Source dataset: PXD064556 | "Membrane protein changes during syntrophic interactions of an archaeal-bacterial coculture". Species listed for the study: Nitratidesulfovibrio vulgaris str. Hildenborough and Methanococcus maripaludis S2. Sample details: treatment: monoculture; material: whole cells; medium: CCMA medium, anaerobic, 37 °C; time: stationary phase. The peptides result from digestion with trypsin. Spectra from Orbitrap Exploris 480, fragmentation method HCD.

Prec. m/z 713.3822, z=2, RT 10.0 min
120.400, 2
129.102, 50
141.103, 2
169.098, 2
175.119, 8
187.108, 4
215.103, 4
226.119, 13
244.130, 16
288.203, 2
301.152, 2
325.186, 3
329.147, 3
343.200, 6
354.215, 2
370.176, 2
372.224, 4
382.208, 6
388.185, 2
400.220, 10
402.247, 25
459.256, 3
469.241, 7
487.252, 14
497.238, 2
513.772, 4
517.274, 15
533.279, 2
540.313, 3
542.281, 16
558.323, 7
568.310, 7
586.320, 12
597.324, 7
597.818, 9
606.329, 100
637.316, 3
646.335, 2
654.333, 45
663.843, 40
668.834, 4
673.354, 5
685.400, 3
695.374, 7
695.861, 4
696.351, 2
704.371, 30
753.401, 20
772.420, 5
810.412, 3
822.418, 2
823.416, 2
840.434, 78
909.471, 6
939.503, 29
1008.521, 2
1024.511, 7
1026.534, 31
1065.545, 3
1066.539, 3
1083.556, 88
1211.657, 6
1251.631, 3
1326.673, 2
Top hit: VDKGSVSVHDNLR
Chance of being right: 99%
Modifications: none
Chemical formula: C59H100N20O21
Theoretical neutral mass: 1424.7372 Da
Mass error: +8.9 ppm
Backbone bonds with an ion: 12 of 12
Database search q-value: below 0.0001
Identified fragments: {"606.33": "y11 2+", "1083.56": "y10", "840.43": "y7", "654.33": "y5", "663.84": "y12 2+", "1026.53": "y9", "704.37": "prec-H2O 2+", "939.50": "y8", "402.25": "y3", "753.40": "y6", "542.28": "y10 2+", "244.13": "DK internal", "517.27": "y4", "487.25": "b5", "586.32": "b6", "400.22": "b4", "597.82": "y11-NH3 2+", "175.12": "y1", "469.24": "b5-H2O", "1024.51": "b10", "597.32": "y11-H2O 2+", "558.32": "a6", "568.31": "b6-H2O", "1211.66": "y11", "382.21": "b4-H2O", "343.20": "b3", "772.42": "b8", "673.35": "b7", "372.22": "a4", "187.11": "a2", "215.10": "b2", "513.77": "y9 2+", "459.26": "a5", "1066.54": "y10-NH3", "1065.55": "y10-H2O", "325.19": "b3-H2O", "1251.63": "b12", "288.20": "y2", "301.15": "DKG internal", "1008.52": "y9-H2O", "1326.67": "y12", "822.42": "y7-H2O", "388.19": "DKGS internal", "533.28": "y10-H2O 2+"}